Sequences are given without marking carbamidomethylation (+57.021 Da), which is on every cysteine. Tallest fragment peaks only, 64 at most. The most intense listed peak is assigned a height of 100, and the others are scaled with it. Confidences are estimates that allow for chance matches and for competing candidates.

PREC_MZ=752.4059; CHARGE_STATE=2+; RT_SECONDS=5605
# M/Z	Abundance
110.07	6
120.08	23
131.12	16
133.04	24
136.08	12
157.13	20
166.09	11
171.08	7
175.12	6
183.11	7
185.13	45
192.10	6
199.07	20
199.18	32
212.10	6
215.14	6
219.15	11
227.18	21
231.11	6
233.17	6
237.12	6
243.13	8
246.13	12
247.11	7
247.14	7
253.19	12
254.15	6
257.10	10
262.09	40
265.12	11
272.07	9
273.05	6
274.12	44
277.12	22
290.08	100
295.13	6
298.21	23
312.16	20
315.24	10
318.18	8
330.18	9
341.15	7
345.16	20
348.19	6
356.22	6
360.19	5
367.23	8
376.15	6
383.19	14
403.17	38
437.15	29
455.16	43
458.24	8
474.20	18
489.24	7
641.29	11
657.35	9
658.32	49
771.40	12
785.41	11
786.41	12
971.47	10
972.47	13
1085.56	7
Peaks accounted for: 318.18 y3 +NGK, 658.32 y6 +PNE, 771.40 y7 +L, 227.18 b2 +IL, 356.22 b3 +E, 641.29 y6-NH3, 199.18 a2, 136.08 immonium Y
Peptide: ILEYTLLPNENGK
How sure: probable
Molecular formula: C68H110N16O22
Monoisotopic mass: 1502.7981 Da
Mass error: -0.5 ppm
Intensity explained: 15%
Protein match: BPI fold-containing family B member 1 (Bpifb1, Q61114)
Protein positions: 428-440
Taxon: Mus musculus

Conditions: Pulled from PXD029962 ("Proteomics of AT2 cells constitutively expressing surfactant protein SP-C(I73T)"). Sample species: Mus musculus. Sample details: strain: C57BL/6J; material: isolated lung alveolar type 2 cells; genotype: Sftpc I73T knock-in (I73T/CreERT). The proteins underwent trypsin digestion. How were the spectra acquired? On Q Exactive HF, using HCD.